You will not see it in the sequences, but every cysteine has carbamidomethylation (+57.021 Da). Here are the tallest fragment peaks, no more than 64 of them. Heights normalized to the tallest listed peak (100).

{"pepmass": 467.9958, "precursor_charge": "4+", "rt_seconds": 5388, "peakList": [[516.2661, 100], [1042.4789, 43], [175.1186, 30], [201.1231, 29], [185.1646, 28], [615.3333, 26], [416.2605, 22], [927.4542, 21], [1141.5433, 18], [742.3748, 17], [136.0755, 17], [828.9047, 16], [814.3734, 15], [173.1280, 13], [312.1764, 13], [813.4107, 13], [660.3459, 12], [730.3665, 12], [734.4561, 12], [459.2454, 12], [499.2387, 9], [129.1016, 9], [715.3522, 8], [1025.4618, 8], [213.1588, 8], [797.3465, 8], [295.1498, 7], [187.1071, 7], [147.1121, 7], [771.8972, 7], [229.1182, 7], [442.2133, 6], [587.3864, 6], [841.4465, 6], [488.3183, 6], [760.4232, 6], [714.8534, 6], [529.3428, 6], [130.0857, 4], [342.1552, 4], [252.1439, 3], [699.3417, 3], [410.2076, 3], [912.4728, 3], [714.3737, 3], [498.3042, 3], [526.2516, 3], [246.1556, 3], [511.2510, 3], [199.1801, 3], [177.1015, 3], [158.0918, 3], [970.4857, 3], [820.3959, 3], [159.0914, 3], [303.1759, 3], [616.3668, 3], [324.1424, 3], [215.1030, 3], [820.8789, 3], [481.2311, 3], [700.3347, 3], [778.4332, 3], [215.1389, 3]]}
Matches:
#1 IVDILRDEANDVGFHR, near certain, 99%
Modified residues: none
Formula: C81H129N25O26
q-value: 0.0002
Protein: CASP2 (MEDL_4902, A0A8S3PZP5)
Residues: 220-235
Taxon: Mytilus edulis
Annotated peaks: y1 at 175.1186, y2 at 312.1764, y3 at 459.2454, y4 at 516.2661, y5 at 615.3333, y6 at 730.3665, y12²⁺ at 714.8534, y14²⁺ at 828.9047, b2 at 213.1588, y1-NH3 at 158.0918, y2-NH3 at 295.1498, y4-NH3 at 499.2387, y14-NH3²⁺ at 820.3959, a2 at 185.1646, int. VD-CO at 187.1071, int. DI-CO at 201.1231, int. VD at 215.1030, int. DI at 229.1182, int. GFH at 342.1552, int. DILR at 498.3042, y12²⁺ iso1 at 715.3522

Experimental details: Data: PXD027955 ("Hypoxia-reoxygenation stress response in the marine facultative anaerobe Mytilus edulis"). Sample organism: Mytilus edulis. Experimental condition: material: digestive gland mitochondria; extract: phosphoprotein enrichment; treatment: hypoxia-reoxygenation (10 min anoxia, 15 min reoxygenation). Proteolysis was carried out with trypsin. The instrument used was Q Exactive.